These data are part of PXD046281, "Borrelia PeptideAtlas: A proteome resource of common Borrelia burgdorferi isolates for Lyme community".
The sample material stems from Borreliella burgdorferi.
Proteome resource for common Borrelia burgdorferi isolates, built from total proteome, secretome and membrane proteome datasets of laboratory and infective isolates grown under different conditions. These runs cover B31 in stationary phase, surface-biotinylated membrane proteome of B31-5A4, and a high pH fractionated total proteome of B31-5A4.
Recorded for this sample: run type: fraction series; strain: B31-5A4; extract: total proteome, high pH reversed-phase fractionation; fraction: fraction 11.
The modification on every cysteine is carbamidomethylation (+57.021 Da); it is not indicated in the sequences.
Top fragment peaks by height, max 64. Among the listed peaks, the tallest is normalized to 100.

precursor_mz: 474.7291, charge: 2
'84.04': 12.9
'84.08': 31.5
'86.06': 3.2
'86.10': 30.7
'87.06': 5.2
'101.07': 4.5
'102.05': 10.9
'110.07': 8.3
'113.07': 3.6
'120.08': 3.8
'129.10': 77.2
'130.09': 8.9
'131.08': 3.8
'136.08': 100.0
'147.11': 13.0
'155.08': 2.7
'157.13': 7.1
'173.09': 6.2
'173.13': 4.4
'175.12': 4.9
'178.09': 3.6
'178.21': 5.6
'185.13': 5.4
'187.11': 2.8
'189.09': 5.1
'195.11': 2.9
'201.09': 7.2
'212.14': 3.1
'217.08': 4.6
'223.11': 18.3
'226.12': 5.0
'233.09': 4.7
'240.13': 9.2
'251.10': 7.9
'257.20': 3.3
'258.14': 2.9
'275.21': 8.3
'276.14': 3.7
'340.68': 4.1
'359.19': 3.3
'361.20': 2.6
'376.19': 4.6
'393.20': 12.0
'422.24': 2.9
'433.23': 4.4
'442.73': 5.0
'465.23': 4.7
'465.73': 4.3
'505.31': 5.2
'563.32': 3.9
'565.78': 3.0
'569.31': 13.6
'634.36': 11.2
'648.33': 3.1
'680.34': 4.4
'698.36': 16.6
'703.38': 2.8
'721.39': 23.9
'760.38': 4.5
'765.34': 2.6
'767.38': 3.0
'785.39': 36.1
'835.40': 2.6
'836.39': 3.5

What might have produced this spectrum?
YSEFM[Oxidation]KK (99%)

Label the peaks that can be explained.
imm. E-H2O at 84.04, imm. K-NH3 at 84.08, imm. E at 102.05, imm. F at 120.08, y1-H2O at 129.10, y1-NH3 at 130.09, imm. Y at 136.08, y1 at 147.11, SE-CO internal at 189.09, SE internal at 217.08, a2 at 223.11, b2-H2O at 233.09, b2 at 251.10, y2-H2O at 257.20, y2 at 275.21, M[Oxidation]K internal at 276.14, y5-H2O^2 at 340.68, y6-CH4SO^2 at 361.20, y6^2 at 393.20, y3 at 422.24, parent-CH4SO^2 at 442.73, parent-H2O^2 at 465.73, y4-CH4SO at 505.31, y4 at 569.31, y5-CH4SO at 634.36, y5-H2O at 680.34, y5 at 698.36, y6-CH4SO at 721.39, y6-H2O at 767.38, y6 at 785.39